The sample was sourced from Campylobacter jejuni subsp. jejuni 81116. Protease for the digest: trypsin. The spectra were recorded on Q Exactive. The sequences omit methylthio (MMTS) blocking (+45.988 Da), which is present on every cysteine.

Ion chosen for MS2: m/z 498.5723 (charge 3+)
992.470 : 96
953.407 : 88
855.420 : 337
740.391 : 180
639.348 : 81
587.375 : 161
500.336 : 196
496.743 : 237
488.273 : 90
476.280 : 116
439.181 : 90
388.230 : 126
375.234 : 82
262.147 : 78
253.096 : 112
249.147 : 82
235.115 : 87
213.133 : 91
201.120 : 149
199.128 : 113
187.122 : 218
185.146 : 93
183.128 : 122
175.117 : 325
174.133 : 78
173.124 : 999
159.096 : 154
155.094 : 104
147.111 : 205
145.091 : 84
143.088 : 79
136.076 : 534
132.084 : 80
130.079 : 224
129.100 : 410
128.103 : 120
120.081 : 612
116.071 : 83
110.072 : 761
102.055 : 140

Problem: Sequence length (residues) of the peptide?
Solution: 12 residues.

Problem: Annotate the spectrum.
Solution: 175.117 -> y1, 262.147 -> y2, 375.234 -> y3, 476.280 -> y4, 639.348 -> y5, 740.391 -> y6, 855.420 -> y7, 992.470 -> y8, 496.743 -> y8^2+, 201.120 -> b2, 110.072 -> Imm-H, 136.076 -> Imm-Y

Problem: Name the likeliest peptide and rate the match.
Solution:
#1 SIDWHDTYTISR (confidence 0.99)

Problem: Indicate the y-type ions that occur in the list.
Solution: y1, y2, y3, y4, y5, y6, y7 and y8.

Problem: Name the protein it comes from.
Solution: AMIN domain-containing protein (AJY60_07355, A0AB36G6E5), residues 75 to 86; the same sequence is also encoded elsewhere (other genes: 3).